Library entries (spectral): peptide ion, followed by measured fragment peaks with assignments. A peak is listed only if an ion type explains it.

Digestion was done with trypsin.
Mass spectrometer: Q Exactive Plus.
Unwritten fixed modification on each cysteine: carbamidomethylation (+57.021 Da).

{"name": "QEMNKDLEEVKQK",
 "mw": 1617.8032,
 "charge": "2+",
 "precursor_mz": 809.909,
 "Mz": [129.102,147.113,257.161,258.108,258.144,275.171,403.266,729.288,800.905,801.396,842.363,873.503,988.533,1361.714],
 "intensity": [100,17,63,26,68,62,88,22,58,63,20,24,75,27],
 "ion": ["y(1)-H2O","y(1)","y(2)-H2O","b(2)","y(2)-NH3","y(2)","y(3)","b(6)-NH3","precursor-H2O++","precursor-NH3++","b(7)-NH3","y(7)","y(8)","y(11)"]}
Confidence in the match: very strong

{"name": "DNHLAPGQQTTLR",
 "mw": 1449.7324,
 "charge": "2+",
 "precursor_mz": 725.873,
 "Mz": [110.072,175.119,223.155,230.079,251.149,252.109,322.186,339.141,349.125,350.108,365.194,367.135,452.225,462.211,463.193,480.219,523.260,533.246,534.228,551.255,611.342,803.441,883.456,900.488,971.525,1084.608],
 "intensity": [15,5,4,1,7,4,3,3,16,11,2,55,6,1,6,29,3,1,6,21,3,3,3,100,67,26],
 "ion": ["Imm-H","y(1)","internal HL-CO","b(2)","internal HL","internal NH","internal HLA","a(3)","b(3)-H2O","b(3)-NH3","y(6)-NH3++","b(3)","a(4)","b(4)-H2O","b(4)-NH3","b(4)","a(5)","b(5)-H2O","b(5)-NH3","b(5)","y(11)++","y(7)","y(8)-NH3","y(8)","y(9)","y(10)"]}
Confidence in the match: very strong